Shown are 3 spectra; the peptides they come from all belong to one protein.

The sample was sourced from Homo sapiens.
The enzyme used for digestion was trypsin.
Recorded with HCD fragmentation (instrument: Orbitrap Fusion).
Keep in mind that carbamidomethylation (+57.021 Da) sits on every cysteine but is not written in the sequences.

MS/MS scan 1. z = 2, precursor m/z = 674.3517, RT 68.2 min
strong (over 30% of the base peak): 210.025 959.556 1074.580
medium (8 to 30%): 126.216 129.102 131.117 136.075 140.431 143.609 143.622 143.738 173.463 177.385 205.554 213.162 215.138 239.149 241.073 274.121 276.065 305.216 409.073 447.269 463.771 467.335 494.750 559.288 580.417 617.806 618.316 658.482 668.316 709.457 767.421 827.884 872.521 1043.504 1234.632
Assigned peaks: 1074.580 [y9], 959.556 [y8], 580.417 [y5], 709.457 [y6], 872.521 [y7], 136.075 [immonium Y], 467.335 [y4], 274.121 [b2], 1234.632 [y10], 305.216 [y3], 617.806 [y10^2], 276.065 [internal CD], 1043.504 [b8]
Best candidate: LCDSYEIR[Label:13C(6)]PGK[Label:2H(4)]
P(correct): 99%

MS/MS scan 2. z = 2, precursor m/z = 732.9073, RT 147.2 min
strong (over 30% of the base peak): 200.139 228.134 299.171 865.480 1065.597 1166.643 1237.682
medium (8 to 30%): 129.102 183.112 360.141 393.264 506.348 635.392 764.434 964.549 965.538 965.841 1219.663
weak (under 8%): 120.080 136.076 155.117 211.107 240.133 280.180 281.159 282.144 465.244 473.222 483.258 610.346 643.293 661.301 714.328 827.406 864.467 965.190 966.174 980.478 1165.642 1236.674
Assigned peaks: 200.139 [a2], 228.134 [b2], 1166.643 [y10], 1237.682 [y11], 865.480 [y7], 1065.597 [y9], 299.171 [b3], 964.549 [y8], 393.264 [y3], 506.348 [y4], 764.434 [y6], 1219.663 [y11-H2O], 635.392 [y5], 360.141 [internal TEE], 211.107 [b2-NH3], 282.144 [b3-NH3], 473.222 [internal TEEI], 281.159 [b3-H2O], 280.180 [y2], 483.258 [b5-H2O]
Best candidate: NLATTVTEEILEK[Label:2H(4)]
P(correct): 99%

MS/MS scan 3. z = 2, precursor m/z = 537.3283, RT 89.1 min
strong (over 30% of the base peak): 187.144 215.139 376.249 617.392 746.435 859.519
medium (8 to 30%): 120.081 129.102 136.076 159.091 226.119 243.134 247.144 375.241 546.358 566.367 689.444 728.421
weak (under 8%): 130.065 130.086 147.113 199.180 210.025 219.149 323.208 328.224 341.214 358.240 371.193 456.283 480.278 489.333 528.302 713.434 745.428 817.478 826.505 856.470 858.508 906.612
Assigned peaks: 187.144 [a2], 376.249 [y3], 859.519 [y8], 215.139 [b2], 746.435 [y7], 617.392 [y6], 226.119 [internal PQ], 546.358 [y5], 243.134 [internal IE], 728.421 [y7-H2O], 328.224 [b3], 371.193 [internal IEAG], 489.333 [y4], 358.240 [y3-H2O], 528.302 [b5]
Best candidate: TLIEAGLPQK[Label:2H(4)]
P(correct): 99%

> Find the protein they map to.
Heterogeneous nuclear ribonucleoprotein R (HNRNPR, O43390).

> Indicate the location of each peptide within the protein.
TLIEAGLPQK (32-41), LCDSYEIRPGK (225-235), NLATTVTEEILEK (347-359).

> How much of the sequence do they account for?
34 of its 633 residues (5%).